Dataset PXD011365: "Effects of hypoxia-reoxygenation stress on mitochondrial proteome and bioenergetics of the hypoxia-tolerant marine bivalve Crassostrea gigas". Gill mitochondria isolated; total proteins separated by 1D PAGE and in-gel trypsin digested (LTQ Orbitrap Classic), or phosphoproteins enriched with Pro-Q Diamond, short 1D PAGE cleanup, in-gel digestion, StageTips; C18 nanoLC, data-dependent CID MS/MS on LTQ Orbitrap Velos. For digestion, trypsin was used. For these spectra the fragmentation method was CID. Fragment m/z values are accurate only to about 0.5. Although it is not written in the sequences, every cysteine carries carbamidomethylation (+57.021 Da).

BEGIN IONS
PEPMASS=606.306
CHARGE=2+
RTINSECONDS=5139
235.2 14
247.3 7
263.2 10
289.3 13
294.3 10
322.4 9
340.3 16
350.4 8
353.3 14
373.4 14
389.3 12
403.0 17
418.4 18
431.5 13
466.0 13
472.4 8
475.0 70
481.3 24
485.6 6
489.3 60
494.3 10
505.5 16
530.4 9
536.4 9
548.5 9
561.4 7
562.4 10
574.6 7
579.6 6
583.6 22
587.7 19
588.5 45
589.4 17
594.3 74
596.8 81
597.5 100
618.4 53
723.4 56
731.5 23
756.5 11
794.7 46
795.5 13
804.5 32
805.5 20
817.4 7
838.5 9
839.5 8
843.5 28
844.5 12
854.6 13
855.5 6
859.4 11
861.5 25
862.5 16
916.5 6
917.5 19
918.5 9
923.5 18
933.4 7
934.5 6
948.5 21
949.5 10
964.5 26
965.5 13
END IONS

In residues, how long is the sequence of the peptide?
The peptide has 10 residues.

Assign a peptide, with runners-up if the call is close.
#1 (-17.03)-QLQQLEAENR | very high

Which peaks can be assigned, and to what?
y2 (289.3), b3 (353.3), y3 (418.4), b4 (481.3), y4 (489.3), y8^2 (494.3), b5 (594.3), precursor-18^2 (597.5), y5 (618.4), b6 (723.4), y6 (731.5), y7 (859.4), b8 (923.5)

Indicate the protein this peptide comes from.
Eukaryotic translation initiation factor 2 subunit 1 (A0A8W8JPT7), residues 287 to 296; the same sequence is also encoded elsewhere (other genes: 3).

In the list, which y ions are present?
y2, y3, y4, y5, y6, y7 and y8.

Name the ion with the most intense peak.
m/z 597.5 is labelled precursor-18^2, which refers to the whole peptide after loss of water.

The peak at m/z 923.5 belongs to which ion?
The identity of the m/z 923.5 peak is b8: the first 8 residues (QLQQLEAE), charge 1+.